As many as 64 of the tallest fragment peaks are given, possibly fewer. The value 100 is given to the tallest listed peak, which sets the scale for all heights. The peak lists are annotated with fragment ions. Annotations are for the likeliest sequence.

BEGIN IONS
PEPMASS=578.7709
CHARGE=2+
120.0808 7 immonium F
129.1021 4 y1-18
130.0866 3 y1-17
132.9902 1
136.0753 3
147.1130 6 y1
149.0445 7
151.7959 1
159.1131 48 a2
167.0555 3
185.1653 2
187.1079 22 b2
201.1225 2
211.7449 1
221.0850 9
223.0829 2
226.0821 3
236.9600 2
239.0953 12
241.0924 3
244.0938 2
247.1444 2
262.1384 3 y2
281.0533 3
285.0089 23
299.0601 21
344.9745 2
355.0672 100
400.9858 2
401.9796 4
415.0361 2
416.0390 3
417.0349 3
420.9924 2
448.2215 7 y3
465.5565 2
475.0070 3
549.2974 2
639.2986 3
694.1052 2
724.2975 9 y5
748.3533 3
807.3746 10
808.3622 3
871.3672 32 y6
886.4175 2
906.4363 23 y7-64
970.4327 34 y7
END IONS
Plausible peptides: {"SVVFM[+15.9949]EWDK": "99%"}
Modifications: oxidation on M5 | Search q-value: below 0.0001

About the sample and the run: The study covers Spodoptera frugiperda and Trichoplusia ni. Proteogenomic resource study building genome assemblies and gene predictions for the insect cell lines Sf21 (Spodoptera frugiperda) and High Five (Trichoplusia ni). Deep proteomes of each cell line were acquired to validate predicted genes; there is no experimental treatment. Sample conditions: strain: High Five; material: cells; extract: tryptic peptides, high pH reversed-phase prefractionated; method: MaxQuant Andromeda peak list, HCD FTMS. The proteins underwent trypsin digestion. Fragments with a clear isotope pattern were recalculated as singly charged ions.